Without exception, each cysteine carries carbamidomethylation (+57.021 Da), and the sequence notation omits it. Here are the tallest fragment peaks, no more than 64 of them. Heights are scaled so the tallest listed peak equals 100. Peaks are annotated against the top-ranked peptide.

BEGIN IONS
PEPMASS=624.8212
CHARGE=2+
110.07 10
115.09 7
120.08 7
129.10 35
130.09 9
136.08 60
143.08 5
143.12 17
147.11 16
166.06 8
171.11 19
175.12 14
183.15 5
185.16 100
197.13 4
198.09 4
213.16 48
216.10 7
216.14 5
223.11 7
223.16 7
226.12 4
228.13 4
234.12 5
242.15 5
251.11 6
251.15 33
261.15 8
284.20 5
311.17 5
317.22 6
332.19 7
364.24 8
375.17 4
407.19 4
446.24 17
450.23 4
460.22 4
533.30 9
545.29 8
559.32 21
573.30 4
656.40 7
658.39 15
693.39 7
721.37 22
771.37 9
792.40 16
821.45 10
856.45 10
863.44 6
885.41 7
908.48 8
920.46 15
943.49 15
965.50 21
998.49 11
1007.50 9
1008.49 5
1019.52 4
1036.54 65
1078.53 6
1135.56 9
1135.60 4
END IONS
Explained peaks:
- y7, 721.37
- b2, 171.11
- a2, 143.12
- y8, 792.40
- y10, 920.46
- y1, 175.12
- y11, 1007.50
- y5, 533.30
- y9, 863.44
- y12, 1078.53
- b4-H2O, 311.17
- b3, 242.15
Hits:
#1 GLASGAAGMASLSR (99%)
Calculated mass: 1247.6292 Da; Bond coverage: 8 of 13; Source protein: Peptidase A1 domain-containing protein (LOC100843262, I1HJK7); Protein positions: 176-189; Observed mass: 1247.628 Da

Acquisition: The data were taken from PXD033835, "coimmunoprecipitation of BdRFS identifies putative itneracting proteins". Biological source: Brachypodium distachyon. Co-IP eluates run briefly on 12.5% SDS-PAGE, excised as single band, reduced, alkylated, in-gel trypsin digested; nanoLC on C18 PepMap 25 cm, 30 min gradient; Q Exactive HF-X top-15 DDA with HCD. Sample conditions: material: leaf; health: healthy; extract: co-immunoprecipitation eluate, in-gel trypsin digest. The peptides come from proteins digested with trypsin. Fragment m/z values are singly charged equivalents where a charge could be assigned, and as recorded otherwise.